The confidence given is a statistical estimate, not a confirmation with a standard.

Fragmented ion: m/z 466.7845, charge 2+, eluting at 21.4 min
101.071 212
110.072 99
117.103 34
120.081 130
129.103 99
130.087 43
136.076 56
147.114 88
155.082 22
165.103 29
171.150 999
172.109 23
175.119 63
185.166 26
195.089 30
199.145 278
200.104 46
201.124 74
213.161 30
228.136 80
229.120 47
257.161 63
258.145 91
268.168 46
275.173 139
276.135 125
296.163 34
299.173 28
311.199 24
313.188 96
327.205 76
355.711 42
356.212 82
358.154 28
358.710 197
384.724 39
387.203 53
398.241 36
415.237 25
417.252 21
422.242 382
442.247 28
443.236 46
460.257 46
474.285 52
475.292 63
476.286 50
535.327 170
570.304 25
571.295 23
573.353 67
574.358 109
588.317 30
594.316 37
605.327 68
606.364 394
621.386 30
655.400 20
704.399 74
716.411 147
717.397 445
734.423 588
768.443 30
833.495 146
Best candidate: VVQAIFQK
Match probability: 99%
Alternatives: none close
PTMs: none
Chemical formula: C44H73N11O11
Mass error: +5.7 ppm
Matched intensity: 72%
Backbone bonds with an ion: 7 of 7
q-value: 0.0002
Precursor neutral mass: 931.554 Da
Peak annotations: 101.071 -> imm(Q) | 120.081 -> imm(F) | 129.103 -> y_1-H2O | 130.087 -> y_1-NH3 | 147.114 -> y_1 | 171.150 -> a_2 | 172.109 -> int. QA-CO | 199.145 -> b_2 | 200.104 -> int. QA | 228.136 -> int. VQ | 257.161 -> y_2-H2O | 258.145 -> y_2-NH3 | 268.168 -> y_4 2+ | 275.173 -> y_2 | 276.135 -> int. FQ | 299.173 -> int. VQA | 313.188 -> int. QAI | 327.205 -> b_3 | 398.241 -> b_4 | 417.252 -> y_7 2+ | 422.242 -> y_3 | 460.257 -> int. QAIF | 535.327 -> y_4 | 606.364 -> y_5 | 717.397 -> y_6-NH3 | 734.423 -> y_6 | 768.443 -> b_7-H2O | 833.495 -> y_7

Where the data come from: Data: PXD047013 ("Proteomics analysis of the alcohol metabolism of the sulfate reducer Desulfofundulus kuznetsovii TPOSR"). The sample under study is from Desulfofundulus sp. TPOSR. Sample conditions: strain: TPOSR (DSM 110707); genome: GCF_011393055.1; material: cells; treatment: lactate (20 mM) as electron donor; time: mid-exponential phase. Digested with trypsin. Setup: Orbitrap Exploris 480, HCD.